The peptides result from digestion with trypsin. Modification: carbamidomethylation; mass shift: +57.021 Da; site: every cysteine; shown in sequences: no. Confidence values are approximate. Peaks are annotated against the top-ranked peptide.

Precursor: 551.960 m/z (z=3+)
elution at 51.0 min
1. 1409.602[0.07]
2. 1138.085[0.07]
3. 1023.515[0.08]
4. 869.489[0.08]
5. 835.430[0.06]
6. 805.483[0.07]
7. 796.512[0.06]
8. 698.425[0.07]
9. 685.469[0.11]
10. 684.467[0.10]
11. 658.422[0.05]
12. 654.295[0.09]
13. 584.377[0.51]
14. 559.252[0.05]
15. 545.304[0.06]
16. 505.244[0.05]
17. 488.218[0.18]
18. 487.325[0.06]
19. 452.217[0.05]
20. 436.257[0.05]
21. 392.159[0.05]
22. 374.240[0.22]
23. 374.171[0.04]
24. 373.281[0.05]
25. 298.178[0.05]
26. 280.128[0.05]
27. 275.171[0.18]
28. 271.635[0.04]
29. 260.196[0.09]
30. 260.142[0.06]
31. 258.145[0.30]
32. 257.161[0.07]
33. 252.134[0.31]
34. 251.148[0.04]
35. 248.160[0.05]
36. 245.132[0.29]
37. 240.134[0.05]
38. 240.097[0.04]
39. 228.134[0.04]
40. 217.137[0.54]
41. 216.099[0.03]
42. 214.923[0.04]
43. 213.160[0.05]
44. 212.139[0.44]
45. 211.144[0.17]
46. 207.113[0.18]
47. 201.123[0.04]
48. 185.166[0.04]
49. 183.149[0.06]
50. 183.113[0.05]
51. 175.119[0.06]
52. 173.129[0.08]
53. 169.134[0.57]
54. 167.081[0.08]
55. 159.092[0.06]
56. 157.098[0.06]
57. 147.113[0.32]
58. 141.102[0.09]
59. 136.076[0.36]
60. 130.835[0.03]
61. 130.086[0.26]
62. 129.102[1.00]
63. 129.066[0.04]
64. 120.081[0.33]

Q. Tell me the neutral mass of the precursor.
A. Evaluating 3 × (m/z − 1.00728) gives 1652.858 Da.

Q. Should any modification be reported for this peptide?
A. No, none to report.

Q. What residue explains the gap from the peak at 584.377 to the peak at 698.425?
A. Observed difference: 114.048. Matching residue: asparagine (N). Residue mass: 114.043.

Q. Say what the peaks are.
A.
147.113	y1+ +K
275.171	y2+ +Q
374.240	y3+ +V
487.325	y4+ +L
584.377	y5+ +P
698.425	y6+ +N
869.489	y8+ +GN
245.132	b2+ +LM
374.171	b3+ +E
488.218	b4+ +N
129.102	y1-H2O+
130.086	y1-NH3+
257.161	y2-H2O+
258.145	y2-NH3+
654.295	b6-H2O+
217.137	a2+
298.178	int. PSL

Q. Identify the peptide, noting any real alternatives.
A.
1. LMENPSLGNNPLVQK: 0.99

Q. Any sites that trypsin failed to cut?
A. None present.

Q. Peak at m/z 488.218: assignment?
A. m/z 488.218, ion b4+, the first 4 residues (LMEN), charge 1+.

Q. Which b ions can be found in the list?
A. b2, b3 and b4.

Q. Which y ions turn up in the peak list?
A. y1, y2, y3, y4, y5, y6 and y8.